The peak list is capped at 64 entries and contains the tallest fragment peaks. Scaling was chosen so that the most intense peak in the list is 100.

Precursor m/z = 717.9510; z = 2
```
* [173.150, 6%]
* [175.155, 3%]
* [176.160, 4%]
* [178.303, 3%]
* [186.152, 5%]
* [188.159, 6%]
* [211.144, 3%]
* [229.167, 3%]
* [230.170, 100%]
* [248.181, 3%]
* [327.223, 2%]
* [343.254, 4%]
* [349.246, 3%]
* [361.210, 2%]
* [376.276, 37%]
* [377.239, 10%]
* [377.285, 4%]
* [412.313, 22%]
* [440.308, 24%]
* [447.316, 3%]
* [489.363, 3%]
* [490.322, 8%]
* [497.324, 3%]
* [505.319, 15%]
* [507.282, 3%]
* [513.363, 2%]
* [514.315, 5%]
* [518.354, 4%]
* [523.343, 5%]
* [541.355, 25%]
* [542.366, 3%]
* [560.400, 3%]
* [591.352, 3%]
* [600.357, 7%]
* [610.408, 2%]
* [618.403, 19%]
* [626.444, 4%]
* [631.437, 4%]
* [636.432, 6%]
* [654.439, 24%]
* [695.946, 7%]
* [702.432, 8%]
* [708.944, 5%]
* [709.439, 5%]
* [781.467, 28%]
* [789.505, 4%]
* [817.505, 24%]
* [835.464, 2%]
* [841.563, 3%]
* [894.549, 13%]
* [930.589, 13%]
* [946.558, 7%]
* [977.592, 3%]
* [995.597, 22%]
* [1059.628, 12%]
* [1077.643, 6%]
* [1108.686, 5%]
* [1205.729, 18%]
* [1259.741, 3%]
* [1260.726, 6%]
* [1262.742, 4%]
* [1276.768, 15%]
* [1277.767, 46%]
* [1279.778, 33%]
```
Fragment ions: 376.276 (y1), 505.319 (y2), 618.403 (y3), 781.467 (y4), 894.549 (y5), 995.597 (y6), 1108.686 (y7), 327.223 (b1), 440.308 (b2), 541.355 (b3), 654.439 (b4), 817.505 (b5), 930.589 (b6), 1059.628 (b7), 977.592 (y6-18), 523.343 (b3-18), 636.432 (b4-18), 412.313 (a2), 513.363 (a3), 626.444 (a4), 789.505 (a5), 708.944 (prec-18^2), 709.439 (prec-17^2), 230.170 (whole tag)
Assignment: [TMT6plex]-PITLYLEK[TMT6plex]
P(correct): 99%
Formula: C63[13C]8H117N11[15N]2O17
Precursor mass error: -1.7 ppm
Matched intensity: 61%
Cleavages seen: 7 of 7
Observed mass: 1433.887 Da
Order taken from the database: none

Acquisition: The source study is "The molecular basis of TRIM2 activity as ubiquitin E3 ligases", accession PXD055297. The study's record names Homo sapiens and Mus musculus. Sample conditions: method: TMT isobaric labelling, high pH reversed-phase fractionation, nanoLC-MS/MS DDA; fraction: fraction 7. The protein sample was treated with trypsin for digestion. Dissociation method: HCD.